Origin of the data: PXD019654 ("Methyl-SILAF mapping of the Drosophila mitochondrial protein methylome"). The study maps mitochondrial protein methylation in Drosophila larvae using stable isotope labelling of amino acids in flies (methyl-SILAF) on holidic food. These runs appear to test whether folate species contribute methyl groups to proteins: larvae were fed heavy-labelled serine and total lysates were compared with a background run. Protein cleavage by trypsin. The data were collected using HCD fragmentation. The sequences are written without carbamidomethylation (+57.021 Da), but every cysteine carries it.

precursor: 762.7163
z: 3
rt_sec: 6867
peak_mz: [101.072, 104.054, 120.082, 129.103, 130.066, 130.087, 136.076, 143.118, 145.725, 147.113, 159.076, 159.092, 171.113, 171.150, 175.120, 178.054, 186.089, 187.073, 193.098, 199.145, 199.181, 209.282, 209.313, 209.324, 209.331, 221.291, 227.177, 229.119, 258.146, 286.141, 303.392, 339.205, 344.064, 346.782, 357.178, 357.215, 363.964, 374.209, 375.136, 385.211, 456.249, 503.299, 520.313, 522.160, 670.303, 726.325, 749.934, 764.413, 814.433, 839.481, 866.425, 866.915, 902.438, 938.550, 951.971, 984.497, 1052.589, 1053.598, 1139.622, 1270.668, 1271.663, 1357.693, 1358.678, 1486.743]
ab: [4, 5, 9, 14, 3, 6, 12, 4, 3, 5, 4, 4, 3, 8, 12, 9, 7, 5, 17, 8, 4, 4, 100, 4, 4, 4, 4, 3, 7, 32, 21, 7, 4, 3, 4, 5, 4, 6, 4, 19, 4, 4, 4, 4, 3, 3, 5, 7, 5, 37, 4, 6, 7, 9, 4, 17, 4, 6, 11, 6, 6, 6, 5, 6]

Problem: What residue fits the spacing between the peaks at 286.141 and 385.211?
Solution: Here the gap is 99.070, a match for valine (V) with its residue mass of 99.068.

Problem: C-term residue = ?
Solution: Arginine, i.e. R.

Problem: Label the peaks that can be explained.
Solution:
m/z 175.120: y1
m/z 839.481: y6
m/z 938.550: y7
m/z 1052.589: y8
m/z 1139.622: y9
m/z 1270.668: y10
m/z 1357.693: y11
m/z 1486.743: y12
m/z 866.425: y15 2+
m/z 187.073: b2
m/z 286.141: b3
m/z 385.211: b4
m/z 159.076: a2
m/z 258.146: a3
m/z 357.215: a4
m/z 186.089: internal-AGG
m/z 375.136: internal-GGME
m/z 104.054: M immonium
m/z 136.076: Y immonium
m/z 1271.663: y10 M+1

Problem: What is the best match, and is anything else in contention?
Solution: ADVVVAGGMESMSNVPYYLKR 99%